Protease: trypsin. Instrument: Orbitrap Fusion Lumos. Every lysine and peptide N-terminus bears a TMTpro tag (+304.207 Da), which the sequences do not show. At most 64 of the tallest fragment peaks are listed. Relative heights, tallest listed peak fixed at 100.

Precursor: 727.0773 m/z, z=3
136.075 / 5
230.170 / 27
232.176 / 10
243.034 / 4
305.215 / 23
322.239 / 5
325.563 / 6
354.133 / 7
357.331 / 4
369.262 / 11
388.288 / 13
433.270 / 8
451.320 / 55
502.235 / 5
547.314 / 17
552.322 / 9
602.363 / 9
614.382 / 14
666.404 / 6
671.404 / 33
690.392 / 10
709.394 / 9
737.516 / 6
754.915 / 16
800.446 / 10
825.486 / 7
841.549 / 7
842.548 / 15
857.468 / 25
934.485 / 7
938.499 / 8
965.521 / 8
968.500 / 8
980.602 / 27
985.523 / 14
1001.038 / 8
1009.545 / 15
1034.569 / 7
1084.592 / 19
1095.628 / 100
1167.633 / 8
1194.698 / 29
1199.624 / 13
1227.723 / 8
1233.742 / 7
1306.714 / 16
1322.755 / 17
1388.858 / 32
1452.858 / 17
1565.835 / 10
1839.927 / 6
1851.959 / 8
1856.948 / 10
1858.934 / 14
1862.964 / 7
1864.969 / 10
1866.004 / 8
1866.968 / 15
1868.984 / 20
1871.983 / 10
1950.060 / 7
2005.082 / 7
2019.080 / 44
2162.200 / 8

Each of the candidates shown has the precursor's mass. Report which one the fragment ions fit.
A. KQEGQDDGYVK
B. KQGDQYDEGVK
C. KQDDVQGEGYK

The answer is C, KQDDVQGEGYK.

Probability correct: 99%
Fragment annotation: b(4) at 1095.63, y(1) at 451.32, y(3) at 671.40, b(5) at 1194.70, b(3) at 980.60, y(5) at 857.47, intact tag at 305.22, y(7) at 1084.59, b(6) at 1322.76, b(8)++ at 754.92, y(6) at 985.52, y(2) at 614.38, y(8) at 1199.62, b(1)++ at 369.26, y(4) at 800.45, b(9) at 1565.84, b(7)++ at 690.39, y(6)-NH3 at 968.50, b(1) at 737.52, immonium Y at 136.08